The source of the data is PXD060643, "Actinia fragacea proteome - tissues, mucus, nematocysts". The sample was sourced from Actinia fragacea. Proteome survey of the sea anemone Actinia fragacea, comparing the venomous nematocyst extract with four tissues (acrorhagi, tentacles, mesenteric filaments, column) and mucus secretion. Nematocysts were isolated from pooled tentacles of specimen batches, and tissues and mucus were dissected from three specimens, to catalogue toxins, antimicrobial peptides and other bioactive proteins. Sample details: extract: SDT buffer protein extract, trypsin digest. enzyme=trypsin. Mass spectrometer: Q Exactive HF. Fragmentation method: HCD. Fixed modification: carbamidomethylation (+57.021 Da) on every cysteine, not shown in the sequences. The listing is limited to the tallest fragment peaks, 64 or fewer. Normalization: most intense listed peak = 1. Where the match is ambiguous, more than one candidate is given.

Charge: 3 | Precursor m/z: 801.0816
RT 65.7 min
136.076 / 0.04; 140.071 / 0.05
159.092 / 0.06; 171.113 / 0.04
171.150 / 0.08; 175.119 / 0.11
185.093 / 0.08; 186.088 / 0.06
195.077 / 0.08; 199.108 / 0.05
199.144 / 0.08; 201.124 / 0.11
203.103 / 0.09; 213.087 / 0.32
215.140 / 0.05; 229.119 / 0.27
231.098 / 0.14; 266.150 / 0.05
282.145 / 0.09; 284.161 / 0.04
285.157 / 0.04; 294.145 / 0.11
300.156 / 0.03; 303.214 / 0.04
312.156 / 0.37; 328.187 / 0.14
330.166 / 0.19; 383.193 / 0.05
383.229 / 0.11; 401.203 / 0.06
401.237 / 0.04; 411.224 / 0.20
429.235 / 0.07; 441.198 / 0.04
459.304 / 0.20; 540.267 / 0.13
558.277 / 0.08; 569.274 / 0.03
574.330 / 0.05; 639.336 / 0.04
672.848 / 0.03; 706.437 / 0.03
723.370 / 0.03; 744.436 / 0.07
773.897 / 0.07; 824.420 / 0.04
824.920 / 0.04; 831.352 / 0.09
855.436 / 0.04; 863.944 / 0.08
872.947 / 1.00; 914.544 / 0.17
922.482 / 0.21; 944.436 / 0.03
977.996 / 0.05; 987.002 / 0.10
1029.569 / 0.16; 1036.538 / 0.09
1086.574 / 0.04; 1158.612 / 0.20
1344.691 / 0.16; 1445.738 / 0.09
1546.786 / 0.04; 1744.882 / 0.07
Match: ETVVEVPTTTWEDIGGLDGVKR (confidence 99%)
Mods: none | Error: +2.4 ppm | Share of listed intensity explained: 85% | Bond coverage: 18 of 21 | Protein: vesicle-fusing ATPase (LOC116302752, A0A6P8IMB3) | Residues: 461-482 | Neutral mass: 2400.223 Da | Order taken from the database: E1-T2, G16-L17, G19-V20
Marked peaks: immonium W 159.092, IG internal 171.113, VV-CO internal 171.150, y1 175.119, PT internal 199.108, VV internal 199.144, TV internal 201.124, a2 203.103, b2-H2O 213.087, VE internal 229.119, b2 231.098, PTT-H2O internal 282.145, PTT internal 300.156, y2 303.214, b3-H2O 312.156, VVE internal 328.187, b3 330.166, PTTT internal 401.203, y8^2 401.237, b4-H2O 411.224, b4 429.235, y4 459.304, b5-H2O 540.267, b5 558.277, y5 574.330, b6-H2O 639.336, y12^2 672.848, y13^2 723.370, y7 744.436, y14^2 773.897, y15^2 824.420, y15^2 iso1 824.920, y16-H2O^2 863.944, y16^2 872.947, y9 914.544, y17^2 922.482, y18-H2O^2 977.996, y18^2 987.002, y10 1029.569, y19^2 1036.538, y11 1158.612, y12 1344.691, y13 1445.738, y14 1546.786, y16 1744.882